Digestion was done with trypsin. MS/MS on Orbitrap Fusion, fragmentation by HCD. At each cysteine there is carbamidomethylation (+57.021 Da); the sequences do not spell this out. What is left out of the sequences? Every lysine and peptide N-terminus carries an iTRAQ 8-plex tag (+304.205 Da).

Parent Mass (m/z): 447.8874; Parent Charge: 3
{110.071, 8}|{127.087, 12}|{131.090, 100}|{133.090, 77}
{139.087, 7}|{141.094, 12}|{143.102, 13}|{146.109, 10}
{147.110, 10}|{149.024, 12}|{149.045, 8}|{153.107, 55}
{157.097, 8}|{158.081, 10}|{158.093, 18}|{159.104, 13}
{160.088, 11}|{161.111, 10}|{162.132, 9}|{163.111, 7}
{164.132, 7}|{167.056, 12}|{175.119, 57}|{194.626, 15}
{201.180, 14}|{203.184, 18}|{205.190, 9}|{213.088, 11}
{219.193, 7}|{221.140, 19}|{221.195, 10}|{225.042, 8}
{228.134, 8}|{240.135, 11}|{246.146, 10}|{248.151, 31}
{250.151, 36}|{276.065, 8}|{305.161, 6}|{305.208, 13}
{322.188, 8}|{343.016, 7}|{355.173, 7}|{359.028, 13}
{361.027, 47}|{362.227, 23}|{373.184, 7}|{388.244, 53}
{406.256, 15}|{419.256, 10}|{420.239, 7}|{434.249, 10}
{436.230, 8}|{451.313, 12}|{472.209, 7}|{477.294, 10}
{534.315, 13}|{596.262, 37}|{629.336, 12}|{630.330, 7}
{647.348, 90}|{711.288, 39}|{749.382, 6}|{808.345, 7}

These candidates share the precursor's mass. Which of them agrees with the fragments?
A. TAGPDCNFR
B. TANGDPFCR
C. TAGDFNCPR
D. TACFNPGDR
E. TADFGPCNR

TAGPDCNFR, candidate A.

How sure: 99%
Fragment assignments: 175.119 y1, 711.288 y5, 596.262 y4, 158.093 y1-NH3, 406.256 b1, 534.315 b3, 477.294 b2, 322.188 y2, 436.230 y3, 808.345 y6, 305.161 y2-NH3